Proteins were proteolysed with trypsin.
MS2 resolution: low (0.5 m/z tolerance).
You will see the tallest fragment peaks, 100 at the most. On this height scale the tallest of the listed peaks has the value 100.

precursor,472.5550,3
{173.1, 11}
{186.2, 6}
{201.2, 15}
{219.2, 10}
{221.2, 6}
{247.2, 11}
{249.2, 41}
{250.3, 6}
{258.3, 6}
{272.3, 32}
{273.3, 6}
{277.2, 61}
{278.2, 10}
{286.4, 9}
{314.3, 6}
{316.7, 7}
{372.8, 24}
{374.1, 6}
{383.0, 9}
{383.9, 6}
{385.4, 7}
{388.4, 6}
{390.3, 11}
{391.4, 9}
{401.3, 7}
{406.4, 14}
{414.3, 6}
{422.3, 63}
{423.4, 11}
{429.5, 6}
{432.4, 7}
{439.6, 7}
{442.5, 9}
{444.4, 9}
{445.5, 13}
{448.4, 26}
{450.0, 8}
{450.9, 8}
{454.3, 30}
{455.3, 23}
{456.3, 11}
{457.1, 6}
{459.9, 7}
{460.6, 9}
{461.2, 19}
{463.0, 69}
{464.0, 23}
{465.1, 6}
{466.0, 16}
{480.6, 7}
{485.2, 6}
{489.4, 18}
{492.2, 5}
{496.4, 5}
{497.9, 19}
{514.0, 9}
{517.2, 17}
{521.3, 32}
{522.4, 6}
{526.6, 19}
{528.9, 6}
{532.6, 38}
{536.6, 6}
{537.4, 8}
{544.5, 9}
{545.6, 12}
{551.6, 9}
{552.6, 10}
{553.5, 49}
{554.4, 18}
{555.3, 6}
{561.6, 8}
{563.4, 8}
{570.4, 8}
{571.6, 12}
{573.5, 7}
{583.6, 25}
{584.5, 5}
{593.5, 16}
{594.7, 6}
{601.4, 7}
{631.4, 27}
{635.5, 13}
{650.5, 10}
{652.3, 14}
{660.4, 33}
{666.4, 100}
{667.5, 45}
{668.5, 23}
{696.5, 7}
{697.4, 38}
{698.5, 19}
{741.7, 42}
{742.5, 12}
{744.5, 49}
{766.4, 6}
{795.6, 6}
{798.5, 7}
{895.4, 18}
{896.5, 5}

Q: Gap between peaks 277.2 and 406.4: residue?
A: Gap: 129.2 | Match: glutamate (E) | Residue mass: 129.0

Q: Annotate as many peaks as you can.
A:
- 422.3: y3
- 650.5: y5
- 383.0: y6++
- 570.4: y9++
- 277.2: b2
- 406.4: b3
- 652.3: b5
- 766.4: b6
- 497.9: b8++
- 571.6: b9++
- 635.5: b10++
- 249.2: a2
- 448.4: y7++ or b7++
- 521.3: y4 or b4
- 895.4: b7 or y7
- 423.4: y3 isotope

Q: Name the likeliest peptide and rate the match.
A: YIEDMNEVFQK
Conf.: 99%

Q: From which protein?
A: Protein kinase C and casein kinase substrate in neurons protein 2 (A0A8W8NFN1), residues 218 to 228 (not unique: other genes encoding it, 2).